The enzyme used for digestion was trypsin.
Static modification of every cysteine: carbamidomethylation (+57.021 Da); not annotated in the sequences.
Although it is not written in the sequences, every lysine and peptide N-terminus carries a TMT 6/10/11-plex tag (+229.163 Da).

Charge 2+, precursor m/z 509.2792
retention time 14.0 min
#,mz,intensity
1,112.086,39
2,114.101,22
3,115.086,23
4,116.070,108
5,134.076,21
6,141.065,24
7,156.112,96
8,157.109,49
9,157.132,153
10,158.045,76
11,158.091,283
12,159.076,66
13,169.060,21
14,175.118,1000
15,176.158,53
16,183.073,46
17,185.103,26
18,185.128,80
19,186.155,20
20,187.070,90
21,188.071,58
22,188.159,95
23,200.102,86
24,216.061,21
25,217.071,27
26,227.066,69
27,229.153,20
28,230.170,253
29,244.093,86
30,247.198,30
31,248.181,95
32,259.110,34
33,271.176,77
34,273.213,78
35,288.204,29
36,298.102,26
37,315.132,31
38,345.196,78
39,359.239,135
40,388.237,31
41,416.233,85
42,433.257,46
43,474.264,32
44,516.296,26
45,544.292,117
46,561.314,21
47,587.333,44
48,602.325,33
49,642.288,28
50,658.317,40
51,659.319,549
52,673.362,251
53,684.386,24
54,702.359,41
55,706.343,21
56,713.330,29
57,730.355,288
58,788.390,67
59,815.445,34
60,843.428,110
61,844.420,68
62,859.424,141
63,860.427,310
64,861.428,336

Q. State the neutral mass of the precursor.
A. A neutral mass of 1016.544 Da follows from (m/z − 1.00728) × 2.

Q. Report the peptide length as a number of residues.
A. 7 residues in total.

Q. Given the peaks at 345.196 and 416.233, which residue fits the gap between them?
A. A gap of 71.037 fits alanine (A), residue mass 71.037.

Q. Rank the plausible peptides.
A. DAQDALR
P(correct): 98%
Close rivals: none found

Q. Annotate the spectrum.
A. 175.118: y_1, 288.204: y_2, 359.239: y_3, 474.264: y_4, 602.325: y_5, 673.362: y_6, 345.196: b_1, 416.233: b_2, 544.292: b_3, 659.319: b_4, 730.355: b_5, 157.109: y_1-H2O, 158.091: y_1-NH3, 271.176: y_2-NH3, 642.288: b_4-NH3, 713.330: b_5-NH3, 388.237: a_2, 516.296: a_3, 702.359: a_5, 157.132: AL-CO internal, 159.076: DA-CO internal, 185.128: AL internal, 187.070: DA internal, 200.102: AQ internal, 244.093: QD internal, 315.132: AQD internal, 112.086: imm(R-NH3), 230.170: tag ion